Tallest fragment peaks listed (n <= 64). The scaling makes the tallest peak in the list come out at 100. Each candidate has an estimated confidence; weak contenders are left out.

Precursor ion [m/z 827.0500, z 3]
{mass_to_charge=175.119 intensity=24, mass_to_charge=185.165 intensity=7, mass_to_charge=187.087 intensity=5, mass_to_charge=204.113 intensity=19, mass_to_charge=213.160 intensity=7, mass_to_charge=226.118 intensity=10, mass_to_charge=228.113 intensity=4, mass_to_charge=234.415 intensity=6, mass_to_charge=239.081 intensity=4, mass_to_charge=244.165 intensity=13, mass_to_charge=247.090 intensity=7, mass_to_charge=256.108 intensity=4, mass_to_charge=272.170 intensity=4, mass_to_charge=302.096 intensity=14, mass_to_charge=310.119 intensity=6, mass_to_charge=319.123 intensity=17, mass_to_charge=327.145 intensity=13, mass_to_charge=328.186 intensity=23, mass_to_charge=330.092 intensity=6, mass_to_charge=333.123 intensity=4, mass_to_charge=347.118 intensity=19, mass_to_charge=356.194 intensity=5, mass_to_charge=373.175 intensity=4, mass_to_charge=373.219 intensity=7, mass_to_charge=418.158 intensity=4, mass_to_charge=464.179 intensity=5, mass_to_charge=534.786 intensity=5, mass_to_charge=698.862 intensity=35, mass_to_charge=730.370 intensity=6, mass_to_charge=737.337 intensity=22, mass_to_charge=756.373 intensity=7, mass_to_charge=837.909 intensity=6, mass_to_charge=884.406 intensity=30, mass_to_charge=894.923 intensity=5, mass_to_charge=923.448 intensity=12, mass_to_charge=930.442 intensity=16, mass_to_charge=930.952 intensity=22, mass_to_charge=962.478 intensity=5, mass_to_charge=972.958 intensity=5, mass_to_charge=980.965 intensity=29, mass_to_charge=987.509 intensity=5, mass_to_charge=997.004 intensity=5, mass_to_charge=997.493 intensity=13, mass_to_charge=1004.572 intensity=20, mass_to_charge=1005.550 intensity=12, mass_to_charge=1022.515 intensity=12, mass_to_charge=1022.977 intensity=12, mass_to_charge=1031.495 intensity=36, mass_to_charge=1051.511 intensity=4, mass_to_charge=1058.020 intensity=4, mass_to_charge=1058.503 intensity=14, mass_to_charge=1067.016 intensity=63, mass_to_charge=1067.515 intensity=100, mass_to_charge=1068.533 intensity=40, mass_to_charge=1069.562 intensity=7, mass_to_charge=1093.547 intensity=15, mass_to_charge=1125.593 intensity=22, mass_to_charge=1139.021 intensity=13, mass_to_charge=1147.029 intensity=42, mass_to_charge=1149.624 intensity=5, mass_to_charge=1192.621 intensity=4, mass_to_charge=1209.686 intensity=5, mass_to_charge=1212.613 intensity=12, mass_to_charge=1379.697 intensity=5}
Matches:
- WC[Carbamidomethyl]ATTANYDRDKLFGFC[Carbamidomethyl]PTR	0.99
PTMs: carbamidomethylation on C2 and carbamidomethylation on C17; Monoisotopic mass: 2478.1209 Da; Mass error: +2.9 ppm; Bond coverage: 15 of 19; Organism: Homo sapiens; Order not fixed by the main ion series: R10-D11, G15-C17, P18-T19
Peak labels:
| m/z | ion |
|---|---|
| 1067.515 | y18++ M+1 |
| 1067.016 | y18++ |
| 1147.029 | y19++ |
| 1031.495 | y17++ |
| 698.862 | y11++ |
| 884.406 | y7 |
| 980.965 | y16++ |
| 175.119 | y1 |
| 737.337 | y6 |
| 930.952 | y15++ M+1 |
| 1125.593 | y9 |
| 347.118 | b2 |
| 319.123 | a2 |
| 930.442 | y15++ |
| 1058.503 | y18-NH3++ |
| 997.493 | y8 |
| 1022.977 | y17-NH3++ |
| 756.373 | y12++ |
| 373.219 | y3 |
| 837.909 | y13++ |
| 356.194 | y3-NH3 |
| 894.923 | y14++ |
| 1379.697 | y11-NH3 |
| 464.179 | internal-ANYD |
| 418.158 | b3 |
| 1058.020 | y18-H2O++ |
| 333.123 | internal-C[Carbamidomethyl]AT |

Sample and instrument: Taxon: Homo sapiens. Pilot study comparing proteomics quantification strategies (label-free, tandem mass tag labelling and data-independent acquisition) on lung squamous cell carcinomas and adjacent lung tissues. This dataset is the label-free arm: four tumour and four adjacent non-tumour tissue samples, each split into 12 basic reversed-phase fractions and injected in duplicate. Conditions of this sample: material: lung tissue; clinical group: lung squamous cell carcinoma tumor; method: label-free LC-MS/MS, Q Exactive, basic reversed-phase fractionation; fraction: bRPLC fraction 09. Proteolysis: trypsin. Fragmentation method: HCD.